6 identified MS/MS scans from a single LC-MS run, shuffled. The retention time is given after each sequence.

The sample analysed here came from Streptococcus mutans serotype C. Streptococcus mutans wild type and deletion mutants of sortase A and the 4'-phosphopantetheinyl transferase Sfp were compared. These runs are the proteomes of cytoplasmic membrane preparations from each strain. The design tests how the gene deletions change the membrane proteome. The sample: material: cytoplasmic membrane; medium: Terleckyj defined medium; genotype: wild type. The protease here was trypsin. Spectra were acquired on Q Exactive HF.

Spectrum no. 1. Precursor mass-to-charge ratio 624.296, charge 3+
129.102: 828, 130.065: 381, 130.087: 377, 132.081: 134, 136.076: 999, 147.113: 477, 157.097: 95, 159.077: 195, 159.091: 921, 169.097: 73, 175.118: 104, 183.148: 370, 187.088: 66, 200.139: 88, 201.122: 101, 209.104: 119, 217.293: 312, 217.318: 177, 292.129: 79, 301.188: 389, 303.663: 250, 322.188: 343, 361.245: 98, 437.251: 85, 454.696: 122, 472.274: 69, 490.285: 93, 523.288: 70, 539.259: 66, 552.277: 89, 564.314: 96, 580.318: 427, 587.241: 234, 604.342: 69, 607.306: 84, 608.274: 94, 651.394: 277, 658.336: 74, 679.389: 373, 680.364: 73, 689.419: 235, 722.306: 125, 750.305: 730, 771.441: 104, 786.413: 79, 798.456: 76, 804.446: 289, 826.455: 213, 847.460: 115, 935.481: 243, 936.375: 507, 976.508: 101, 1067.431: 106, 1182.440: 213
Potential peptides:
1. DAERDYWMDAKETLK	99%
Labelled peaks: 129.102 is y1-18; 130.087 is y1-17; 136.076 is imm Y; 147.113 is y1; 159.077 is a2; 159.091 is imm W; 200.139 is int. AK; 361.245 is y3; 472.274 is y4-18; 490.285 is y4; 552.277 is y9-18^2; 587.241 is b5; 689.419 is y6; 722.306 is a6; 750.305 is b6; 804.446 is y7; 935.481 is y8; 936.375 is b7; 1067.431 is b8; 1182.440 is b9
RT: 57.7 min

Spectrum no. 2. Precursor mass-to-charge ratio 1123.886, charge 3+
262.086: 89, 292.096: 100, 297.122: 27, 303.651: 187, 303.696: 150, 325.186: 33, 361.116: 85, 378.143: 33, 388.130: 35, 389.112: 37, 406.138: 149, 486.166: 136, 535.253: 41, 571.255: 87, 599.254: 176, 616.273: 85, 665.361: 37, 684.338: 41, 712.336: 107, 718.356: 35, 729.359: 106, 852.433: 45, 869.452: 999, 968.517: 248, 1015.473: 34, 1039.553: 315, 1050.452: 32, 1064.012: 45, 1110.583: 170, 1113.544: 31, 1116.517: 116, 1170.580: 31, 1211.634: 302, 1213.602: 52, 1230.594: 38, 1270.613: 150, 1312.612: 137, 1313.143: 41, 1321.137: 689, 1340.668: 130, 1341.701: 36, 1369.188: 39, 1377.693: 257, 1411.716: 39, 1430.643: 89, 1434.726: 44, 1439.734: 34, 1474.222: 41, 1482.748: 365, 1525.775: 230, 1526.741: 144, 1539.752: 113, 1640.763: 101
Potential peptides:
1. SGM(ox)NPLITNSLVNRTDDNAETAAVPSYSFIR	99%
Labelled peaks: 262.086 is int. M(ox)N; 292.096 is b3; 325.186 is int. NPL; 378.143 is a4; 388.130 is b4-18; 389.112 is b4-17; 406.138 is b4; 486.166 is b5-17; 599.254 is b6-17; 616.273 is b6; 665.361 is b7-64; 712.336 is b7-17; 729.359 is b7; 852.433 is y7-17; 869.452 is y7; 968.517 is y8; 1015.473 is b19^2; 1039.553 is y9; 1064.012 is y19^2; 1110.583 is y10; 1113.544 is y20^2; 1211.634 is y11; 1213.602 is y22^2; 1270.613 is y23^2; 1312.612 is y24-17^2; 1321.137 is y24^2; 1340.668 is y12; 1369.188 is y25-17^2; 1377.693 is y25^2; 1411.716 is y13; 1474.222 is y27-17^2; 1482.748 is y27^2; 1525.775 is y14; 1539.752 is y28^2; 1640.763 is y15
RT: 92.3 min

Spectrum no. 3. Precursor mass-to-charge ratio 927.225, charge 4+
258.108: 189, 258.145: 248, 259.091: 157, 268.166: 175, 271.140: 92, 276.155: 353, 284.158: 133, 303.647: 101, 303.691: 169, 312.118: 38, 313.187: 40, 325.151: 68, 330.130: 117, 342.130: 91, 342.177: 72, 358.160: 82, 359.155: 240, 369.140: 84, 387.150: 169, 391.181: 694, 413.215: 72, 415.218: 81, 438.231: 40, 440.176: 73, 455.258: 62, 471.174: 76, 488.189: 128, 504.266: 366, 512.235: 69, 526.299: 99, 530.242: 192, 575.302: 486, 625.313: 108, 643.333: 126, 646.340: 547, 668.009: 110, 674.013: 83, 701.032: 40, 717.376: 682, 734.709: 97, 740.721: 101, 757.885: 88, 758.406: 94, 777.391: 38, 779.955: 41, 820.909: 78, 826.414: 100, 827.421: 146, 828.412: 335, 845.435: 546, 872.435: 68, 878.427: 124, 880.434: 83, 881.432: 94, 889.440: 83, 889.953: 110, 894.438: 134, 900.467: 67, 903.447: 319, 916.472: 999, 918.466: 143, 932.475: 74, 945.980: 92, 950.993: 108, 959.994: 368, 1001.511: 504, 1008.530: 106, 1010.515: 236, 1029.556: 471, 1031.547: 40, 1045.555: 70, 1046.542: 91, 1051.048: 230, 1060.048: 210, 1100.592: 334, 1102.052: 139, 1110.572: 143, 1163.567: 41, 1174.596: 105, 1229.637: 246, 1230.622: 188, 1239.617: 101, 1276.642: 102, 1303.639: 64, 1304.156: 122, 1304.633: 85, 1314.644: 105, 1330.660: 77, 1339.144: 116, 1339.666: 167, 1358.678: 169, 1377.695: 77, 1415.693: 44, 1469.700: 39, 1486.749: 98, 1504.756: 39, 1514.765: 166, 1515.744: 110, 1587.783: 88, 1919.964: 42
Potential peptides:
1. ATLEDIKEREETVGSFITVTQEEALAQAAAIDEK	99%
Labelled peaks: 258.108 is int. QE; 258.145 is y2-18; 259.091 is int. EE; 268.166 is b3-18; 271.140 is int. AQA; 276.155 is y2; 312.118 is int. EEA-18; 313.187 is int. LAQ; 330.130 is int. EEA; 342.177 is int. AQAA; 358.160 is int. LED; 359.155 is int. TQE; 369.140 is int. QEE-18; 387.150 is int. QEE; 391.181 is y3; 415.218 is b4; 504.266 is y4; 512.235 is b5-18; 530.242 is b5; 575.302 is y5; 625.313 is b6-18; 643.333 is b6; 646.340 is y6; 674.013 is b18^3; 717.376 is y7; 740.721 is b20^3; 757.885 is b13^2; 777.391 is b14-18^2; 820.909 is b15-18^2; 826.414 is b22^3; 827.421 is y8-18; 828.412 is y8-17; 845.435 is y8; 900.467 is b8; 903.447 is b16^2; 916.472 is y9; 950.993 is y18^2; 959.994 is b17^2; 1001.511 is b18-18^2; 1010.515 is b18^2; 1029.556 is y10; 1051.048 is b19-18^2; 1060.048 is b19^2; 1100.592 is y11; 1102.052 is b20-17^2; 1110.572 is b20^2; 1174.596 is b21^2; 1229.637 is y12; 1230.622 is b22-17^2; 1303.639 is b23^2; 1314.644 is b11; 1330.660 is b24-17^2; 1358.678 is y13; 1415.693 is b12; 1469.700 is y14-17; 1486.749 is y14; 1514.765 is b13; 1587.783 is y15
RT: 121.0 min

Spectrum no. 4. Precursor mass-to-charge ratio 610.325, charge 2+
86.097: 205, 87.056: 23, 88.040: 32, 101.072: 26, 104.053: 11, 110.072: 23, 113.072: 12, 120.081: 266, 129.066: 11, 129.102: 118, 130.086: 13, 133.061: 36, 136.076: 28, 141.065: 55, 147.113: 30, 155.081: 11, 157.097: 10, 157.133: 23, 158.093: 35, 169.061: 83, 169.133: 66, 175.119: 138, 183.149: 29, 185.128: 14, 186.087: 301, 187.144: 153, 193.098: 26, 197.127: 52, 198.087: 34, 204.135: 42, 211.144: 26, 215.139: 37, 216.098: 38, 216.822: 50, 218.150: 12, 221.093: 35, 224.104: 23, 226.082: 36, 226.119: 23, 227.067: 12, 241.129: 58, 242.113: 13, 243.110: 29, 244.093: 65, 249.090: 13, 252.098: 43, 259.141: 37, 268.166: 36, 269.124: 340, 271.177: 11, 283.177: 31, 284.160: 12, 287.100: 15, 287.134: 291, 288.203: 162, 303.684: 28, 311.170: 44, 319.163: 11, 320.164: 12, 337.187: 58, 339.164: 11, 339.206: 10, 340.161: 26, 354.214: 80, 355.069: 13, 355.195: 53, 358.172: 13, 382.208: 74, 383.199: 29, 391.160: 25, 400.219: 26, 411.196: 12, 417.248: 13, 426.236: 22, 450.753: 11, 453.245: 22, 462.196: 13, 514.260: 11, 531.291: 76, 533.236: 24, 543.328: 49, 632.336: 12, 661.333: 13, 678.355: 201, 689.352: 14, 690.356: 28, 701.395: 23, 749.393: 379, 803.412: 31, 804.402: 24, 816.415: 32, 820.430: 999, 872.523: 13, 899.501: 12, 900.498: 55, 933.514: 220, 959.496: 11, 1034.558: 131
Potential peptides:
1. ANTIAAFNEIR	99%
Labelled peaks: 86.097 is imm L/I; 87.056 is imm N; 120.081 is imm F; 157.133 is int. IA-28; 158.093 is a2; 169.061 is b2-17; 175.119 is y1; 185.128 is int. IA; 186.087 is b2; 187.144 is int. TI-28; 197.127 is int. TI-18; 198.087 is int. NT-18; 215.139 is int. TI; 216.098 is int. NT; 226.082 is int. NE-18; 244.093 is int. NE; 259.141 is a3; 269.124 is b3-18; 271.177 is y2-17; 287.134 is b3; 288.203 is y2; 382.208 is b4-18; 391.160 is int. FNE; 400.219 is b4; 417.248 is y3; 453.245 is b5-18; 462.196 is int. AFNE; 514.260 is y4-17; 531.291 is y4; 661.333 is y5-17; 678.355 is y5; 749.393 is y6; 820.430 is y7; 933.514 is y8; 1034.558 is y9
RT: 55.8 min

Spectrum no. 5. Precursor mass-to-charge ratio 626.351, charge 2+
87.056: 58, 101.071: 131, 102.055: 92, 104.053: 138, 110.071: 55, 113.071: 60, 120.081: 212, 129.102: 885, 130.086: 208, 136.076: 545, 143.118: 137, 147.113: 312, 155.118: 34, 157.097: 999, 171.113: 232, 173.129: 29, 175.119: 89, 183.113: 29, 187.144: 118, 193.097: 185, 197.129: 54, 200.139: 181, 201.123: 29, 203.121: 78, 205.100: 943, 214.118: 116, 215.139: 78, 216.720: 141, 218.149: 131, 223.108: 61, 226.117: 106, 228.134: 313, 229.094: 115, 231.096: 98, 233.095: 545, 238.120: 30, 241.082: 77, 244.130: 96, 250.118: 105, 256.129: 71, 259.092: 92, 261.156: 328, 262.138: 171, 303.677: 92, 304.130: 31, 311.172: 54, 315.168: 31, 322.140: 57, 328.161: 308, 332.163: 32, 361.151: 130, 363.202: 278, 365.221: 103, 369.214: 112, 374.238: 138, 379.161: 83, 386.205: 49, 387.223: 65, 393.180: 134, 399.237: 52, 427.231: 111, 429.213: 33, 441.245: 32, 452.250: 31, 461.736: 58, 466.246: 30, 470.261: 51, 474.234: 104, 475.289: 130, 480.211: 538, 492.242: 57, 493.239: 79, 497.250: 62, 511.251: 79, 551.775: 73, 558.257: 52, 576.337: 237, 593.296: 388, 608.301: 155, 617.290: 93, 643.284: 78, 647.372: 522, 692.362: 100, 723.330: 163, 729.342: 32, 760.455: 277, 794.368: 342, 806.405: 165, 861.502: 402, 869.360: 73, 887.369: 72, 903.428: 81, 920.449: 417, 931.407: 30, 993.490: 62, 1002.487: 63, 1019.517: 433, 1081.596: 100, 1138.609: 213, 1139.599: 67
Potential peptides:
1. LGGYTIATTINK	99%
Labelled peaks: 87.056 is imm N; 129.102 is y1-18; 130.086 is y1-17; 136.076 is imm Y; 143.118 is a2; 147.113 is y1; 171.113 is b2; 200.139 is a3; 228.134 is b3; 244.130 is y2-17; 261.156 is y2; 304.130 is int. GYT-18; 322.140 is int. GYT; 374.238 is y3; 379.161 is int. GGYT; 387.223 is int. TIAT; 474.234 is b5-18; 475.289 is y4; 492.242 is b5; 576.337 is y5; 647.372 is y6; 760.455 is y7; 861.502 is y8; 1081.596 is y10; 1138.609 is y11
Probable second peptide in the scan: TMVNNVISMDK (2+), giving 233.095 is b2; 262.138 is y2; 332.163 is b3; 393.180 is y3; 480.211 is y4; 593.296 is y5; 692.362 is y6; 806.405 is y7; 920.449 is y8; 1019.517 is y9
RT: 51.7 min

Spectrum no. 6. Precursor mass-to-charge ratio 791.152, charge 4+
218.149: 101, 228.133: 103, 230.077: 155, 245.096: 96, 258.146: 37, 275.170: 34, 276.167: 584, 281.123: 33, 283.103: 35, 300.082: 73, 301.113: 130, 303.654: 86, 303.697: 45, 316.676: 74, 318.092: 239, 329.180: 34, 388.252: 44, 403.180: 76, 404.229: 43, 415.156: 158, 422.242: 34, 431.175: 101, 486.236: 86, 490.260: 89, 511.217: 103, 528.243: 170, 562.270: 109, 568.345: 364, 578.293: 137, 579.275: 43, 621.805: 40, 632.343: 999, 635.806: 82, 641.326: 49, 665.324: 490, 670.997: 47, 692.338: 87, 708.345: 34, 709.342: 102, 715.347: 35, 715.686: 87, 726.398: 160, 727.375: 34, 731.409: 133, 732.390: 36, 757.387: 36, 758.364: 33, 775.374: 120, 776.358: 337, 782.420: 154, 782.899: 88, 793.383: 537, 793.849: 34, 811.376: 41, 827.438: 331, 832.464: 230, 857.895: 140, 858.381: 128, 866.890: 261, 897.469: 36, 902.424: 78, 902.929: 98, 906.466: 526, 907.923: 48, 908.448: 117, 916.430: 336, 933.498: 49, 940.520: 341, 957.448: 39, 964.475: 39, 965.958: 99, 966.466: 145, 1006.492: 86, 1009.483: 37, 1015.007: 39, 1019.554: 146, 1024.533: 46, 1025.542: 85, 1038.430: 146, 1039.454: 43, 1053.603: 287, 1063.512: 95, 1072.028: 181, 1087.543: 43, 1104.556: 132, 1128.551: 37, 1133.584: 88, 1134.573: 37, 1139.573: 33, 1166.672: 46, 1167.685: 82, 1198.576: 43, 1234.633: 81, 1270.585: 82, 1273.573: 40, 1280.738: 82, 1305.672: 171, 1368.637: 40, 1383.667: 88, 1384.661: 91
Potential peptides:
1. IGISKEEHDNFIKNSSQTNLLQSSSWAK	99%
Labelled peaks: 218.149 is y2; 258.146 is int. GIS; 329.180 is int. TNL; 404.229 is y3; 562.270 is b10^2; 578.293 is y5; 635.806 is b11^2; 665.324 is y6; 692.338 is b12^2; 775.374 is y7-18; 776.358 is y7-17; 793.383 is y7; 906.466 is y8; 964.475 is b17^2; 1006.492 is b18-17^2; 1009.483 is b9; 1015.007 is b18^2; 1019.554 is y9; 1063.512 is b19-17^2; 1072.028 is b19^2; 1128.551 is b20^2; 1133.584 is y10; 1134.573 is y20^2; 1234.633 is y11; 1270.585 is b11; 1383.667 is b12; 1384.661 is b12 isotope
RT: 64.9 min